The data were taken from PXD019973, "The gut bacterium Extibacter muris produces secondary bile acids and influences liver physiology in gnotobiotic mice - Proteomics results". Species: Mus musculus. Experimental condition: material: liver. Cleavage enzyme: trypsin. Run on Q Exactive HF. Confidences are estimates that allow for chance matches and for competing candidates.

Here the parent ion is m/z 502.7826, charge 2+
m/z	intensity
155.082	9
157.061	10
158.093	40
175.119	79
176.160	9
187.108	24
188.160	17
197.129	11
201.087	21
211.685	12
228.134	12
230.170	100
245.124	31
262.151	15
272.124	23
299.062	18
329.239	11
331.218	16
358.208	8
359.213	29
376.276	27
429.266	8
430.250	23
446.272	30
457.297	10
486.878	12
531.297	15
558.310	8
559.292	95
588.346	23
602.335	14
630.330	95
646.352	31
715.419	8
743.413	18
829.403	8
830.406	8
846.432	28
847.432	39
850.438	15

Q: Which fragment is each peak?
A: 158.093 is y1-NH3 | 175.119 is y1 | 201.087 is internal-AE | 230.170 is tag ion | 245.124 is y2-NH3 | 262.151 is y2 | 272.124 is internal-AEA | 331.218 is a1 | 358.208 is y3-NH3 | 359.213 is b1 | 430.250 is b2 | 446.272 is y4 | 531.297 is a3 | 559.292 is b3 | 602.335 is a4 | 630.330 is b4 | 646.352 is y6 | 715.419 is a5 | 743.413 is b5

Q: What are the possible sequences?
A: [TMT6plex]-EAEALSR
Estimated confidence: confident, 99%
Alternative assignments: none in contention

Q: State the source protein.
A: Partner of Y14 and mago (Pym1, Q8CHP5), residues 104 to 110.

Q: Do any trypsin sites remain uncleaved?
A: No, none.

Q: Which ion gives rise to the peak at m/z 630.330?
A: m/z 630.330 is due to b4, that is, the first 4 residues (EAEA), charge 1+.